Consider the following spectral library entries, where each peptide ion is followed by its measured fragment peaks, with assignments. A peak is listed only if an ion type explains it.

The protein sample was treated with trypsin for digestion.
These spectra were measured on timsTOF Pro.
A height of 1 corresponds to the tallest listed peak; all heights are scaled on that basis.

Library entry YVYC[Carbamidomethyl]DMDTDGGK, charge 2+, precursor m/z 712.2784
235.141 / 0.257 "a2"
261.152 / 0.051 "y3"
426.201 / 0.099 "b3"
439.125 / 0.100 "int. YC[Carbamidomethyl]D"
477.227 / 0.142 "y5"
499.682 / 0.109 "y9 2+"
572.211 / 0.056 "y10-H2O 2+"
581.216 / 0.131 "y10 2+"
592.253 / 0.243 "y6"
723.294 / 0.219 "y7"
820.308 / 0.090 "y8-H2O"
838.325 / 0.619 "y8"
980.331 / 0.099 "y9-H2O"
998.353 / 0.601 "y9"
1161.415 / 1.000 "y10"
1260.471 / 0.111 "y11"
1423.554 / 0.279 "precursor"
Probability correct: 99%

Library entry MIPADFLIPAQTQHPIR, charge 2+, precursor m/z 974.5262
284.122 / 0.025 "int. PAD"
348.200 / 0.016 "int. HPI"
376.183 / 0.014 "int. DFL"
385.256 / 0.095 "y3"
431.193 / 0.116 "int. PADF"
489.266 / 0.014 "int. DFLI"
522.316 / 0.025 "y4"
524.288 / 0.019 "y9 2+"
544.274 / 0.227 "int. PADFL"
580.830 / 0.021 "y10 2+"
657.310 / 0.012 "b6-H2O"
657.358 / 0.319 "int. PADFLI"
675.313 / 0.125 "b6"
710.897 / 0.013 "y12 2+"
751.417 / 0.069 "y6"
760.404 / 0.024 "a7"
770.388 / 0.034 "b7-H2O"
788.397 / 0.244 "b7"
873.489 / 0.021 "a8"
901.483 / 0.132 "b8"
950.526 / 0.020 "y8"
1047.568 / 1.000 "y9"
1160.646 / 0.112 "y10"
1273.731 / 0.078 "y11"
1535.824 / 0.017 "y13"
1703.919 / 0.729 "y15"
1948.051 / 0.281 "precursor"
Probability correct: 99%

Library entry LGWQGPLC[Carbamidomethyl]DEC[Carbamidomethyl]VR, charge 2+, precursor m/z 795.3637
315.143 / 0.028 "int. WQ"
357.190 / 0.083 "b3"
372.164 / 0.041 "int. GWQ"
429.188 / 0.017 "int. GWQG"
434.216 / 0.048 "y3"
485.250 / 0.128 "b4"
514.273 / 0.038 "a5"
524.260 / 0.016 "b5-H2O"
542.277 / 0.131 "b5"
563.256 / 0.028 "y4"
608.264 / 0.159 "y10-H2O 2+"
678.287 / 0.107 "y5"
820.312 / 0.018 "y6-H2O"
838.317 / 0.124 "y6"
951.397 / 0.024 "y7"
1048.454 / 0.376 "y8"
1105.474 / 0.574 "y9"
1216.512 / 0.031 "y10-NH3"
1233.531 / 0.261 "y10"
1402.578 / 0.064 "y11-NH3"
1419.611 / 0.234 "y11"
1476.633 / 0.092 "y12"
1589.719 / 1.000 "precursor"
Probability correct: 99%